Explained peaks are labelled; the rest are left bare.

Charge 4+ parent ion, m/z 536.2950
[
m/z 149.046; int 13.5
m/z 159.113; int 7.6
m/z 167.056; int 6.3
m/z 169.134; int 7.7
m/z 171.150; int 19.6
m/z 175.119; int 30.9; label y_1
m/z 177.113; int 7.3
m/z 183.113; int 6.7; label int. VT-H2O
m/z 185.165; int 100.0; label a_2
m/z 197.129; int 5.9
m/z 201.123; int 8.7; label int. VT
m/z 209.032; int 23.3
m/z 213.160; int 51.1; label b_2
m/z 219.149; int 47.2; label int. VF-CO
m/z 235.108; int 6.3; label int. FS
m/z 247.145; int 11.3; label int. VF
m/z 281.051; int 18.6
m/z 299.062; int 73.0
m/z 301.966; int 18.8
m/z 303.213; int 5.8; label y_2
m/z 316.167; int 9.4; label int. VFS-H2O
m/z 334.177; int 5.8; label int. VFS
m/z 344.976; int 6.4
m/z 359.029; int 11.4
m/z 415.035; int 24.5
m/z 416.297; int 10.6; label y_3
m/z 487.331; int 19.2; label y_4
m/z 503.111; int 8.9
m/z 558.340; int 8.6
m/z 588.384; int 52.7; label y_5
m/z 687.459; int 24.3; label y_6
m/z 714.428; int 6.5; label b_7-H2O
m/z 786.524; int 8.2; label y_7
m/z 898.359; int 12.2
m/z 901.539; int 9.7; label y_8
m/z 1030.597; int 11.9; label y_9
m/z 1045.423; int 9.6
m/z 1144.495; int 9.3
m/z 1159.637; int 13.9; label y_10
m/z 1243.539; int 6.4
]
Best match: IVVFSVSNHEEDVVTALKR (99%)
Mods: none; Calculated mass: 2141.1481 Da; Explained intensity: 60%; Stretches of unproven order: I1-V2, V3-H9

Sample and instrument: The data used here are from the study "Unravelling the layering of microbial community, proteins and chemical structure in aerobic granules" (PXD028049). Cation-exchange resin extraction of layers under shear; liquid-liquid protein extraction, in-gel tryptic digestion, desalting; LC-ESI-MS/MS on a Q Exactive HF. Sample conditions: organism: microbial community (aerobic granular sludge); extract: cation exchange resin layer extraction, protein. Digestion was done with trypsin. Mass spectrometer used: Q Exactive HF.